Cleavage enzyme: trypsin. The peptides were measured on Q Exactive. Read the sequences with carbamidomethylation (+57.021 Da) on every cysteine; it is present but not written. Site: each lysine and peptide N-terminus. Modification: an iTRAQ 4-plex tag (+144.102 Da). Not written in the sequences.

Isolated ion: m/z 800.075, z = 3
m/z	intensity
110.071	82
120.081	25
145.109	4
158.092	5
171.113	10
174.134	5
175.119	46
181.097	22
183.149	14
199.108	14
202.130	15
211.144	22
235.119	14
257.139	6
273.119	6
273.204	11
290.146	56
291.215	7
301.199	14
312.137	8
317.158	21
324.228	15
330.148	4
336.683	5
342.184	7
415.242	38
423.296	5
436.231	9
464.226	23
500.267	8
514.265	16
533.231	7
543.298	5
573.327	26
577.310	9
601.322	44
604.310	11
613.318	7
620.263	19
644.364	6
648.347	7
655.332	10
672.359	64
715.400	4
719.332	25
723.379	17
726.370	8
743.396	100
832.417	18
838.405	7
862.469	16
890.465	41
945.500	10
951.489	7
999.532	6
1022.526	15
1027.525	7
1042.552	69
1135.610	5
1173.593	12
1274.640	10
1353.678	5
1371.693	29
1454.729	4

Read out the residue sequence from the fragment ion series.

Given a precursor m/z of 800.075 and a charge of 3+, the neutral mass equals 2397.203 Da.

y-ion series, C-terminus onward, starting at 19.018 (water plus a proton):
y1 175.119: +156.101 = R
y2 290.146: +115.027 = D
y ion 533.231: +243.085 = possibly D + Q, or E + N, or G + W
y ion 620.263: +87.032 = S
y ion 719.332: +99.069 = V
y ion 832.417: +113.085 = L/I
y ion 945.500: +113.083 = L/I
y ion 1042.552: +97.052 = P
y ion 1173.593: +131.041 = M
y ion 1274.640: +101.047 = T
y ion 1371.693: +97.053 = P
Remainder from the last y ion to MH+: 1026.52 = unidentified residues

Reading the b ions from the N-terminus, with a proton (1.007) as the start:
b1 202.130: +201.123 = G with the terminal +144.10
b2 301.199: +99.069 = V
b3 415.242: +114.043 = N
b4 601.322: +186.080 = W
b5 672.359: +71.037 = A
b6 743.396: +71.037 = A
b7 890.465: +147.069 = F
b8 1027.525: +137.060 = H

Together the steps give GVNWAAFHPTMPLLVS<243.085>DR, with each open stretch written as its mass. Any L could be I.

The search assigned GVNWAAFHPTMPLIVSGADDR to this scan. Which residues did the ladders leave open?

The gap of 243.085 is GAD, calculated 243.086.
The whole peptide comes to 2397.202 Da, against 2397.203 measured.

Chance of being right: 0.99
What each peak is: 175.119: y1, 290.146: y2, 533.231: y5, 620.263: y6, 719.332: y7, 832.417: y8, 945.500: y9, 1042.552: y10, 1173.593: y11, 1274.640: y12, 1371.693: y13, 202.130: b1, 301.199: b2, 415.242: b3, 601.322: b4, 672.359: b5, 743.396: b6, 890.465: b7, 1027.525: b8, 514.265: b8++, 613.318: b10++, 158.092: y1-NH3, 273.119: y2-NH3, 1353.678: y13-H2O, 655.332: b5-NH3, 726.370: b6-NH3, 604.310: b10-H2O++, 174.134: a1, 273.204: a2, 573.327: a4, 644.364: a5, 715.400: a6, 862.469: a7, 999.532: a8, 171.113: PT-CO internal, 181.097: PT-H2O internal, 183.149: PL-CO internal, 199.108: PT internal, 211.144: PL internal, 235.119: HP internal, 312.137: PTM-H2O internal, 324.228: PLI internal, 330.148: PTM internal, 342.184: MPL internal, 423.296: PLIV internal, 110.071: imm. H, 120.081: imm. F, 145.109: whole tag